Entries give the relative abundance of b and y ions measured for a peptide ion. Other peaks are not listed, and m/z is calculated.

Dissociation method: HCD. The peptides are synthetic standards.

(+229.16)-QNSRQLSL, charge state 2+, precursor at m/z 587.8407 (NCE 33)
132.10	14	y1
219.13	64	y2
332.22	12	y3
358.21	61	b4^2+
422.24	46	b5^2+
460.28	5	y4
472.27	22	b2
478.78	66	b6^2+
522.29	100	b7^2+
559.30	25	b3
703.41	14	y6
715.40	21	b4
817.45	45	y7

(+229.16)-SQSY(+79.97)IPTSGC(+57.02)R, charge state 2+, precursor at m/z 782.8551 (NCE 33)
175.12	61	y1
317.20	56	b1
335.15	15	y2
392.17	38	y3
445.26	46	b2
479.20	65	y4
532.29	20	b3
580.25	9	y5
677.30	98	y6
775.32	58	b4
790.39	19	y7
888.41	100	b5
1033.42	7	y8
1086.51	12	b7
1120.45	21	y9
1390.59	10	b10

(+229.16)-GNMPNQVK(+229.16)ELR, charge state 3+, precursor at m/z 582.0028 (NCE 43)
175.12	69	y1
287.19	18	b1
288.20	82	y2
387.76	2	y4^2+
401.23	100	b2
417.25	8	y3
437.29	2	y5^2+
501.32	3	y6^2+
532.28	98	b3
558.34	3	y7^2+
606.87	25	y8^2+
629.33	2	b4
664.38	11	b8^2+
672.39	6	y9^2+
728.90	15	b9^2+
729.41	11	y10^2+
743.37	18	b5
774.50	7	y4
785.44	11	b10^2+
871.43	14	b6
873.57	4	y5
970.50	8	b7
1001.63	2	y6
1115.67	3	y7
1212.73	16	y8

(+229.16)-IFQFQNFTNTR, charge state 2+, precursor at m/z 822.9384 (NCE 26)
175.12	20	y1
276.17	6	y2
343.25	95	b1
390.21	6	y3
490.32	38	b2
491.26	9	y4
618.38	37	b3
638.33	9	y5
752.37	16	y6
765.45	22	b4
880.43	23	y7
893.51	21	b5
1007.55	17	b6
1027.50	32	y8
1154.62	16	b7
1155.55	33	y9
1255.67	14	b8
1302.62	100	y10
1369.71	8	b9
1470.76	10	b10

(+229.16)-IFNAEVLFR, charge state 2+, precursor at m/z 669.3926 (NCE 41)
175.12	65	y1
322.19	12	y2
343.25	41	b1
435.27	8	y3
490.32	16	b2
534.34	30	y4
604.37	33	b3
663.38	4	y5
675.40	39	b4
734.42	9	y6
804.45	100	b5
848.46	14	y7
903.51	34	b6
995.53	38	y8
1016.60	10	b7

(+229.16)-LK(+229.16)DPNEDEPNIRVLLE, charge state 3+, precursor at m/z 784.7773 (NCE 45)
148.06	4	y1
261.14	5	y2
343.25	22	b1
350.76	9	b2^2+
408.27	100	b3^2+
456.80	1	b4^2+
473.30	11	y4
513.82	9	b5^2+
578.34	6	b6^2+
629.40	5	y5
635.86	34	b7^2+
700.38	16	b8^2+
700.51	2	b2
742.48	4	y6
748.90	3	b9^2+
805.92	6	b10^2+
815.54	13	b3
856.53	3	y7
953.58	36	y8
1082.62	16	y9
1197.65	3	y10
1270.70	2	b7
1326.69	1	y11
1399.75	1	b8
1537.79	11	y13

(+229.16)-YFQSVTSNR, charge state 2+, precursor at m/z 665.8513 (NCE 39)
175.12	97	y1
289.16	16	y2
376.19	16	y3
393.23	100	b1
477.24	19	y4
540.30	45	b2
576.31	13	y5
663.34	32	y6
668.36	55	b3
755.39	71	b4
791.40	23	y7
854.46	32	b5
938.47	55	y8
955.51	16	b6
1042.54	6	b7
1156.58	19	b8

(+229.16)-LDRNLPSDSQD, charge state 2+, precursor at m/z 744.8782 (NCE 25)
262.10	3	y2
343.25	2	b1
349.14	2	y3
421.26	3	b5^2+
458.28	12	b2
469.78	2	b6^2+
513.30	1	b7^2+
570.81	100	b8^2+
614.33	5	b9^2+
648.25	18	y6
678.36	33	b10^2+
728.43	2	b4
761.33	2	y7
841.51	11	b5
1031.48	6	y9
1140.62	2	b8
1146.50	2	y10

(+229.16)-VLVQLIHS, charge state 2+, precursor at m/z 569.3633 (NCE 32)
243.11	100	y2
329.24	8	b1
356.19	9	y3
442.32	12	b2
469.28	1	y4
516.84	28	b7^2+
541.39	20	b3
669.45	57	b4
782.53	98	b5
809.49	1	y7
895.62	82	b6

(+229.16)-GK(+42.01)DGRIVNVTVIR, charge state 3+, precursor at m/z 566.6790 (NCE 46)
175.12	100	y1
287.19	9	b1
288.20	9	y2
387.27	7	y3
393.23	18	b5^2+
457.30	22	b2
488.32	17	y4
499.30	8	b7^2+
556.32	41	b8^2+
563.86	25	y10^2+
572.32	49	b3
587.39	14	y5
629.35	11	b4
656.38	14	b10^2+
701.43	33	y6
800.50	21	y7
913.58	10	y8

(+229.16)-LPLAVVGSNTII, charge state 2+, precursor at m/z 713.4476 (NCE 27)
245.19	21	y2
343.25	17	b1
553.39	8	b3
624.43	25	b4
703.40	8	y7
723.50	100	b5
822.57	96	b6
879.59	29	b7
966.62	29	b8
1080.66	17	b9
1181.71	25	b10

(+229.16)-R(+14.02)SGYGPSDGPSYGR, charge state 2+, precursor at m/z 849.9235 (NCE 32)
175.12	7	y1
400.29	5	b1
487.32	1	b2
532.27	5	b8^2+
579.29	2	y5
609.31	1	b10^2+
636.31	100	y6
652.83	1	b11^2+
734.36	2	b12^2+
751.34	2	y7
762.87	2	b13^2+
764.43	2	b5
935.42	1	y9
992.44	2	y10
1063.54	74	b8
1120.56	2	b9
1212.53	2	y12
1299.56	5	y13
1524.73	3	b13